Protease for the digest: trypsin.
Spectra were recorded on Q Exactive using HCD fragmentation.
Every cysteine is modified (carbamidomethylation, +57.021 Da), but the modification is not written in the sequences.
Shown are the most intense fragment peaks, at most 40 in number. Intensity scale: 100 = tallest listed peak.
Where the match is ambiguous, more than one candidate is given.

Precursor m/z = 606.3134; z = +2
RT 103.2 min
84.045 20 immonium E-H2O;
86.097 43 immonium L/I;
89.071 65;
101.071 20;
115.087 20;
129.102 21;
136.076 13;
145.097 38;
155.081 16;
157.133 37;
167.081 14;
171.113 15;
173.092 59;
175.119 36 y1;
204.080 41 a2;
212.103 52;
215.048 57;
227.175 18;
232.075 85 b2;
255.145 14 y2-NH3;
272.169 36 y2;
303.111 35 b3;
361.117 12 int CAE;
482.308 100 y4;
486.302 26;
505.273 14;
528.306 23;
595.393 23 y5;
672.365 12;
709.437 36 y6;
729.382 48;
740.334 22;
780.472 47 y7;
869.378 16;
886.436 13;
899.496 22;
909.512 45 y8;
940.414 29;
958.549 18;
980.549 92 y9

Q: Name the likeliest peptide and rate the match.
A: ACAEANLPLPR (secure, 99%)

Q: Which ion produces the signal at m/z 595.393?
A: For m/z 595.393, the assignment is y5: the last 5 residues (LPLPR), charge 1+.

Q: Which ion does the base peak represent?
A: For m/z 482.308, the assignment is y4: the last 4 residues (PLPR), charge 1+.

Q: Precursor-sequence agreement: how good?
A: That is an error of -0.5 ppm, since the calculated m/z is 606.3137.